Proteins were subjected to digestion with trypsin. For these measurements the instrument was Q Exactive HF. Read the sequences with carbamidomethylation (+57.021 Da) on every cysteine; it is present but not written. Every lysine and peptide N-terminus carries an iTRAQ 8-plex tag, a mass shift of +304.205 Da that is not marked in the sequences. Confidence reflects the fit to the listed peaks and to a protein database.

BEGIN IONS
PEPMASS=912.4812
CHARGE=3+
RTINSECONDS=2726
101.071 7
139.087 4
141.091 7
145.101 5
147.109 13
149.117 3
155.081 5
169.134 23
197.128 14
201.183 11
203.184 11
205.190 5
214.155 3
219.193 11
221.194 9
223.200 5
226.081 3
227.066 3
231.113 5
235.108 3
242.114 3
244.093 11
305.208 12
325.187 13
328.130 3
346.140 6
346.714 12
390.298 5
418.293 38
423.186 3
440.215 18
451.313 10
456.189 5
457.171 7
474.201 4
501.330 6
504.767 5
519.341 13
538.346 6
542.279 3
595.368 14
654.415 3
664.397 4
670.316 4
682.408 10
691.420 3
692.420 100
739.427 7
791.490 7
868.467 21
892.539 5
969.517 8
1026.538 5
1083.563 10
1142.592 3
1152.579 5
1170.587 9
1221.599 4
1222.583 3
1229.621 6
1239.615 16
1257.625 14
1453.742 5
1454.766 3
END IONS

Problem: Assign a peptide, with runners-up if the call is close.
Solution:
1. ITYGETGGSSPVQDFTVPGSK | 99%

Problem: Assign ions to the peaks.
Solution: {"immonium Q": 101.071, "PG internal": 155.081, "PV-28 internal": 169.134, "PV internal": 197.128, "PGS internal": 242.114, "QD internal": 244.093, "PVQ internal": 325.187, "y4^2": 346.714, "a1": 390.298, "b1": 418.293, "PVQD internal": 440.215, "y1": 451.313, "b2-18": 501.330, "b2": 519.341, "y2": 538.346, "y3": 595.368, "a3": 654.415, "b3-18": 664.397, "b3": 682.408, "y4": 692.420, "b4": 739.427, "y5": 791.490, "b5": 868.467, "y6": 892.539, "b6": 969.517, "b7": 1026.538, "b8": 1083.563, "a9": 1142.592, "b9-18": 1152.579, "b9": 1170.587, "a10": 1229.621, "b10-18": 1239.615, "b10": 1257.625, "b12": 1453.742}

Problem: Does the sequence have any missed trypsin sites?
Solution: None were missed.